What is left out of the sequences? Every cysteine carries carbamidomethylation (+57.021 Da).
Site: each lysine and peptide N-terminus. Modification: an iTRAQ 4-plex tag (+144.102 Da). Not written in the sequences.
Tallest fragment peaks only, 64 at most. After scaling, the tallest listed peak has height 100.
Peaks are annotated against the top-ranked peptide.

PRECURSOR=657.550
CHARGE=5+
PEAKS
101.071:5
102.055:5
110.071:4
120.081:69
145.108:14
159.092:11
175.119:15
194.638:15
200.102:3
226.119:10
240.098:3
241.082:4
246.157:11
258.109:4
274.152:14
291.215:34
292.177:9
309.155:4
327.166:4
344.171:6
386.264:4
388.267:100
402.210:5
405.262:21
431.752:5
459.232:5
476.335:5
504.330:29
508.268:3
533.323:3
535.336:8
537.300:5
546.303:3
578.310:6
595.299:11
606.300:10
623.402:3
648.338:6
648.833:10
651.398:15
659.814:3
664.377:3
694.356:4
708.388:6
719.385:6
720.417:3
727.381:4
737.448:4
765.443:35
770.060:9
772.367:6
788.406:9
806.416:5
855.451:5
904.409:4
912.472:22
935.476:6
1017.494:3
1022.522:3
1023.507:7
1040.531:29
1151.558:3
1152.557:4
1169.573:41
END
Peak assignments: {"388.267": "y2", "120.081": "Imm-F", "765.443": "b5", "291.215": "y1", "504.330": "b3", "1040.531": "b16²⁺", "405.262": "b2", "651.398": "b4", "194.638": "y2²⁺", "145.108": "intact tag", "226.119": "int PQ", "770.060": "b18³⁺", "292.177": "b1", "535.336": "y3", "476.335": "a3", "102.055": "Imm-E", "101.071": "Imm-Q", "327.166": "int PQT", "258.109": "int QE", "309.155": "int PQT-H2O", "737.448": "a5", "110.071": "Imm-H", "240.098": "int QE-H2O", "623.402": "a4", "664.377": "y4", "200.102": "int AQ"}
Suggested sequence: FLVFNPQTAELLCHHQVEIAQEFPK
Certainty: 90%
PTMs: only the fixed ones
Chemical formula: C146[13C]6H231N37[15N]2O40S
Calculated mass: 3282.7103 Da
Cleavages seen: 11 of 24
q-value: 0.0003
Protein match: glycerol kinase (Gykl1, Q8C635)
Protein positions: 25-49
Organism: Mus musculus
Neutral mass: 3282.714 Da

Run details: Source species: Mus musculus. Experimental condition: material: sperm; itraq mix: Cmtm4 knockout and wild type. Proteolysis was carried out with trypsin. The measurements were made on Q Exactive.